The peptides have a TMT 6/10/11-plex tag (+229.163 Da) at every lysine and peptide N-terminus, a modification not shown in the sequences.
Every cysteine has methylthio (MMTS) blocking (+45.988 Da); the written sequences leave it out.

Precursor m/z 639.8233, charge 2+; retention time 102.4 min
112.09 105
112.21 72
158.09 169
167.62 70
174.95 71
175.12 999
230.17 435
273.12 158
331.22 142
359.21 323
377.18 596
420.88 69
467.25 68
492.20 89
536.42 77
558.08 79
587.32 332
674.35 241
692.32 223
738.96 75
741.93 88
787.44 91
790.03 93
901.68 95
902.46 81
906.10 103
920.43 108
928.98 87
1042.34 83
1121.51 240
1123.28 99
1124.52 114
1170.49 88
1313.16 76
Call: ELDSLN(+0.98)SDR
Assignment confidence: 99%
Other possibilities: n/a
Mods: deamidation on N6 | Chemical formula: C49[13C]4H88N13[15N]O22 | Precursor mass error: +1.4 ppm | Matched intensity: 69% | Bond coverage: 6 of 8 | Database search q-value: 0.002 | Source protein: D-beta-hydroxybutyrate dehydrogenase, mitochondrial (BDH1, G1SZ23) | Residues the ladder does not order: L2-D3, S7-D8
What each peak is: 112.09 R-NH3 immonium, 158.09 y1-NH3, 175.12 y1, 230.17 intact tag, 273.12 y2-NH3, 331.22 a1, 359.21 b1, 377.18 y3, 492.20 y4, 587.32 b3, 674.35 b4, 692.32 y6, 787.44 b5, 920.43 y8

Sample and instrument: The sample was taken from Oryctolagus cuniculus. Sample details: strain: New Zealand White; material: left ventricular myocardium; tmt channels: daunorubicin-treated and saline control, 3 animals each. Protein digestion was performed with trypsin. Instrument = Q Exactive; fragmentation = HCD.